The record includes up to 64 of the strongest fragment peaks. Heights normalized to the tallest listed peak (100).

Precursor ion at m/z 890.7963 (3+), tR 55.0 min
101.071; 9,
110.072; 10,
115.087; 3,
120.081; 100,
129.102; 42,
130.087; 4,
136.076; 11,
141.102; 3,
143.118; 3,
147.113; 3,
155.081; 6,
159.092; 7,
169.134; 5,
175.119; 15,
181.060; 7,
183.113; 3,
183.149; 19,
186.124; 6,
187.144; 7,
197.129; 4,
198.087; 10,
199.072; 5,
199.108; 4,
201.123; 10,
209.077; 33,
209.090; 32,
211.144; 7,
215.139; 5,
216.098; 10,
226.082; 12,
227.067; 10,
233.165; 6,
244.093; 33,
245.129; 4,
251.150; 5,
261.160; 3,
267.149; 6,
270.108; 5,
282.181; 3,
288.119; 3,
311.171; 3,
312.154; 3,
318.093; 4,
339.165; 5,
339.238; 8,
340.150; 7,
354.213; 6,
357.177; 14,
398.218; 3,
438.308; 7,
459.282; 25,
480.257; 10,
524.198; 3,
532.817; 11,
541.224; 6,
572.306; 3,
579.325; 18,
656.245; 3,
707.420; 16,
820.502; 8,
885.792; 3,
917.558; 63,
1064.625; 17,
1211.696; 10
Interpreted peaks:
ion	m/z
y1	175.119
y4	480.257
y5	579.325
y6	707.420
y6++	354.213
y7	820.502
y8	917.558
y8++	459.282
y9	1064.625
y9++	532.817
y10	1211.696
b2	244.093
b3	357.177
b2-H2O	226.082
b2-NH3	227.067
b3-H2O	339.165
b3-NH3	340.150
b5-H2O	541.224
a1	101.071
a2	216.098
int(LS-H2O)	183.113
int(PL-CO)	183.149
int(GK)	186.124
int(TL-CO)	187.144
int(TL-H2O)	197.129
int(LS)	201.123
int(PL)	211.144
int(TL)	215.139
int(LF-CO)	233.165
int(FP)	245.129
int(LF)	261.160
int(DAT-H2O)	270.108
int(DAT)	288.119
int(SDD)	318.093
int(PLK)	339.238
int(PLKV)	438.308
F immonium	120.081
Potential peptides:
1) QDLSDDTGKVDATLFFPLKVTGFR | 90%
Intensity explained: 69% | Backbone bonds with an ion: 10 of 23 | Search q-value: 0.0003 | Measured neutral mass: 2669.367 Da

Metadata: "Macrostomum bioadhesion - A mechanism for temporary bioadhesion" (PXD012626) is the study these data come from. The material is from Macrostomum lignano. Recorded for this sample: strain: DV1. Digestion was done with trypsin. Note that the data were acquired on Q Exactive with HCD fragmentation.